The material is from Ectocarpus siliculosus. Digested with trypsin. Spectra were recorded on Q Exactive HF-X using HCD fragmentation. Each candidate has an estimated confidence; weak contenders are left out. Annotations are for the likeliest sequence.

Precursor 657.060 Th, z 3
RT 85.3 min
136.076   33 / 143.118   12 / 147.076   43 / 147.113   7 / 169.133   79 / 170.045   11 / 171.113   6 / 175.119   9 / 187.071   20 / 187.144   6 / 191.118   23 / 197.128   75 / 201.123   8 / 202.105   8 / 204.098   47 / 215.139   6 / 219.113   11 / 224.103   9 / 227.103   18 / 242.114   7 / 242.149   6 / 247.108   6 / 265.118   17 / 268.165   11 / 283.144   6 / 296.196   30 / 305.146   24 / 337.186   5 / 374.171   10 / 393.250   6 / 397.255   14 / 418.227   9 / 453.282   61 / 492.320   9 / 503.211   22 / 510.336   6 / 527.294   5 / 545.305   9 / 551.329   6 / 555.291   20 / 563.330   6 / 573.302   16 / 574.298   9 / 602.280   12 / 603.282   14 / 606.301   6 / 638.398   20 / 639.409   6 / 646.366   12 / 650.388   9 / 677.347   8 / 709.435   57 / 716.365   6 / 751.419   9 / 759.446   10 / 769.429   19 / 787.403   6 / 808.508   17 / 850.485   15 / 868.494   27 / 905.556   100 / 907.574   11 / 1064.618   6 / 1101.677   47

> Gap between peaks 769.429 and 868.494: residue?
Here the gap is 99.065, a match for valine (V) with its residue mass of 99.068.

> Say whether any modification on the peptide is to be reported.
Negative.

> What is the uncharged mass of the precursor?
M = (m/z − 1.00728) × 3 = 1968.158 Da.

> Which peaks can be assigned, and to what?
* 147.113 = y1 +K
* 397.255 = y3 +HL
* 510.336 = y4 +L
* 638.398 = y6 +GA
* 709.435 = y7 +A
* 808.508 = y8 +V
* 905.556 = y9 +P
* 453.282 = y9++
* 1101.677 = y11 +PV
* 219.113 = b2 +AF
* 573.302 = b6
* 769.429 = b8 +PV
* 868.494 = b9 +V
* 1064.618 = b11 +PV
* 555.291 = b6-H2O
* 751.419 = b8-H2O
* 850.485 = b9-H2O
* 191.118 = a2
* 545.305 = a6
* 143.118 = int VA-CO
* 169.133 = int PV-CO
* 171.113 = int VA
* 197.128 = int PV
* 201.123 = int SL
* 224.103 = int GPS-H2O
* 242.114 = int GPS
* 242.149 = int GAL
* 268.165 = int PVA
* 296.196 = int PVV
* 393.250 = int PVVP
* 492.320 = int PVVPV

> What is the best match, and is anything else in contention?
AFGPSLPVVPVPVAGALHLK, probability 99%

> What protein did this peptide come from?
Uncharacterized protein (Esi_0078_0074, D8LT02), residues 162 to 181.

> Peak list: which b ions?
b2, b6, b8, b9 and b11.